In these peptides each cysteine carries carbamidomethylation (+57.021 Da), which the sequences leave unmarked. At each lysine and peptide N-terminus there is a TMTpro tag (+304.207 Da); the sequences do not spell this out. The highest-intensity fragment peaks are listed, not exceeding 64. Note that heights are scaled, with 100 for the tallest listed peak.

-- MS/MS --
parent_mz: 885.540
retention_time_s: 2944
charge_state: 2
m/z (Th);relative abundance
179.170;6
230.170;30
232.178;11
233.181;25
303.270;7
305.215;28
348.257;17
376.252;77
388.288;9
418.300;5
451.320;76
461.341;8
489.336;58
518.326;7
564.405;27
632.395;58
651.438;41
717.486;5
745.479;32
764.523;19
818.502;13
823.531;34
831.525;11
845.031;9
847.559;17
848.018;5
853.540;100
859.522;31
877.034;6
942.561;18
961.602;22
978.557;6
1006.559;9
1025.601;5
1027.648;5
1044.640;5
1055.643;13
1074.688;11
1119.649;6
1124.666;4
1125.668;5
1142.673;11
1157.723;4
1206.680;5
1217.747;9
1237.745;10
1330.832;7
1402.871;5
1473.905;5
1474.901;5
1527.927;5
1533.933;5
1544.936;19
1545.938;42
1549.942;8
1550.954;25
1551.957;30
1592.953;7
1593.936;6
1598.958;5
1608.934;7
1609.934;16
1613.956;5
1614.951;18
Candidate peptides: {"ALE[Methyl]LNM[Oxidation]LSLK": "90%"}
Modified residues: methylation on E3 and oxidation on M6; Bonds covered: 9 of 9; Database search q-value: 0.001; Source protein: Phosphoserine aminotransferase (PSAT1, Q9Y617); Position in protein: 324-333; Taxon: Homo sapiens; Measured neutral mass: 1769.065 Da
Assigned peaks: 451.320: y1 +K, 564.405: y2 +L, 651.438: y3 +S, 764.523: y4 +L, 1025.601: y6 +NM[Oxidation], 376.252: b1 +A, 489.336: b2 +L, 632.395: b3 +E[Methyl], 745.479: b4 +L, 859.522: b5 +N, 1006.559: b6 +M[Oxidation], 1119.649: b7 +L, 1206.680: b8 +S, 847.559: y5-64, 961.602: y6-64, 1074.688: y7-64, 1217.747: y8-64, 1330.832: y9-64, 942.561: b6-64, 1055.643: b7-64, 1142.673: b8-64, 348.257: a1, 461.341: a2, 717.486: a4, 831.525: a5, 978.557: a6, 853.540: parent-64(2+), 877.034: parent-17(2+), 305.215: cleaved tag

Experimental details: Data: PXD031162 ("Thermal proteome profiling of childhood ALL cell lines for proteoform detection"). Source organism: Homo sapiens. Recorded for this sample: material: cells; health: childhood B cell precursor acute lymphoblastic leukemia; extract: soluble protein after heat treatment; fraction: 56. The proteins were cleaved with trypsin. Measured on Q Exactive HF (HCD).